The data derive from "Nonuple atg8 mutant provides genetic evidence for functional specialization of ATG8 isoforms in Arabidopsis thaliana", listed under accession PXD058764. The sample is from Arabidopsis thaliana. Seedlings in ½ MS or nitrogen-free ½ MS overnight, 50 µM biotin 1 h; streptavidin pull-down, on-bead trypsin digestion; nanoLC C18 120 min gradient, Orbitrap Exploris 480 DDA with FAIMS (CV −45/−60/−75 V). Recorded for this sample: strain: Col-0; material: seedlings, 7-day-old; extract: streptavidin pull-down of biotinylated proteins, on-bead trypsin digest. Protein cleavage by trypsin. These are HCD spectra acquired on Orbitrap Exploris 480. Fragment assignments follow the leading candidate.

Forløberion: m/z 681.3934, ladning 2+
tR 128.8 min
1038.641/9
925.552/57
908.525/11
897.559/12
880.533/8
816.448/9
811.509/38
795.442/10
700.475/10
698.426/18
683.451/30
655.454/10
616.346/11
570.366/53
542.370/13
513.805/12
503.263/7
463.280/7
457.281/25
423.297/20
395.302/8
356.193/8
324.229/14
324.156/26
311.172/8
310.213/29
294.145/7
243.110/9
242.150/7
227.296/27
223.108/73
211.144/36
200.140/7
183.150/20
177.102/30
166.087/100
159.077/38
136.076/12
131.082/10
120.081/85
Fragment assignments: 120.081: imm(F) | 131.082: internal TG-CO | 159.077: internal TG | 166.087: y1 | 183.150: a2 | 211.144: b2 | 223.108: y2 | 242.150: internal LQ | 243.110: internal QN | 310.213: internal PLV | 324.156: y3 | 324.229: b3 | 356.193: internal LQN | 395.302: a4 | 423.297: b4 | 457.281: internal PLVF | 503.263: internal FLQN | 542.370: a5 | 570.366: b5 | 655.454: a6 | 683.451: b6 | 698.426: internal PLVFLQ | 811.509: b7 | 897.559: a8 | 908.525: b8-NH3 | 925.552: b8 | 1038.641: b9
Putative peptide: IPLVFLQNITGF (confident)
Share of listed intensity explained: 83% | Measured neutral mass: 1360.772 Da | Termini: one end was not made by the enzyme